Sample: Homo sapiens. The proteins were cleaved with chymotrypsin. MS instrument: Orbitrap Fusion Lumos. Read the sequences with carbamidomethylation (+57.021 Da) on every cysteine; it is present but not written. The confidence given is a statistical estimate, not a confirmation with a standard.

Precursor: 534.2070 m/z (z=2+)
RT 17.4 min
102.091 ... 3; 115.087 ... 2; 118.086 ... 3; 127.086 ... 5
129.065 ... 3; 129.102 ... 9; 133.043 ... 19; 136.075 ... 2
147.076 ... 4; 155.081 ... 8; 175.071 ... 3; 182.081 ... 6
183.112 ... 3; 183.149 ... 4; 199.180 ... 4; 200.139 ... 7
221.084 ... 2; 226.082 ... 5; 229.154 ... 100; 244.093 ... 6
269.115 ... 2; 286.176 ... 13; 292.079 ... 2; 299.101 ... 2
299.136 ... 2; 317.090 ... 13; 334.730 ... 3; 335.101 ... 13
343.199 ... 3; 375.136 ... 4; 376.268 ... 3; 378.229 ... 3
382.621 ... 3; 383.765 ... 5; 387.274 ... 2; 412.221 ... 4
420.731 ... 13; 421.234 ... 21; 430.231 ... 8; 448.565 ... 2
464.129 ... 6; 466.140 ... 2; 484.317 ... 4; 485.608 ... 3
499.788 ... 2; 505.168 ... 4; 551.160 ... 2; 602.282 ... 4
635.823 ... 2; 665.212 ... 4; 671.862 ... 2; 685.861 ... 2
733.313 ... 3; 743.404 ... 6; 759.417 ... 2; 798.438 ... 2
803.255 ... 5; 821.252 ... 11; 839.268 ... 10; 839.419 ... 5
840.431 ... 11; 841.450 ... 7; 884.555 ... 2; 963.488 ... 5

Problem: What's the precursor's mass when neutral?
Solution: Take the m/z, subtract 1.00728, multiply what remains by 2, and you get 1066.399 Da.

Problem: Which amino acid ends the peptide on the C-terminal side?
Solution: Leucine or isoleucine, i.e. L/I.

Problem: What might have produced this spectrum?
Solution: {"SSCMGDSGGPL": "good"}

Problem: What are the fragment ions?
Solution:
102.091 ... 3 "?"; 115.087 ... 2 "?"; 118.086 ... 3 "?"; 127.086 ... 5 "int GP-CO"
129.065 ... 3 "?"; 129.102 ... 9 "?"; 133.043 ... 19 "Imm-C(cam)"; 136.075 ... 2 "?"
147.076 ... 4 "a2"; 155.081 ... 8 "int GP"; 175.071 ... 3 "b2"; 182.081 ... 6 "?"
183.112 ... 3 "?"; 183.149 ... 4 "?"; 199.180 ... 4 "?"; 200.139 ... 7 "?"
221.084 ... 2 "?"; 226.082 ... 5 "?"; 229.154 ... 100 "y2"; 244.093 ... 6 "?"
269.115 ... 2 "?"; 286.176 ... 13 "y3"; 292.079 ... 2 "int CM"; 299.101 ... 2 "?"
299.136 ... 2 "int SGGP"; 317.090 ... 13 "b3-H2O"; 334.730 ... 3 "?"; 335.101 ... 13 "b3"
343.199 ... 3 "y4"; 375.136 ... 4 "?"; 376.268 ... 3 "?"; 378.229 ... 3 "?"
382.621 ... 3 "?"; 383.765 ... 5 "?"; 387.274 ... 2 "?"; 412.221 ... 4 "y5-H2O"
420.731 ... 13 "?"; 421.234 ... 21 "?"; 430.231 ... 8 "y5"; 448.565 ... 2 "?"
464.129 ... 6 "int CMGD"; 466.140 ... 2 "b4"; 484.317 ... 4 "?"; 485.608 ... 3 "?"
499.788 ... 2 "?"; 505.168 ... 4 "?"; 551.160 ... 2 "?"; 602.282 ... 4 "y7"
635.823 ... 2 "?"; 665.212 ... 4 "?"; 671.862 ... 2 "?"; 685.861 ... 2 "?"
733.313 ... 3 "y8"; 743.404 ... 6 "?"; 759.417 ... 2 "?"; 798.438 ... 2 "?"
803.255 ... 5 "?"; 821.252 ... 11 "b9-H2O"; 839.268 ... 10 "b9"; 839.419 ... 5 "?"
840.431 ... 11 "?"; 841.450 ... 7 "?"; 884.555 ... 2 "?"; 963.488 ... 5 "?"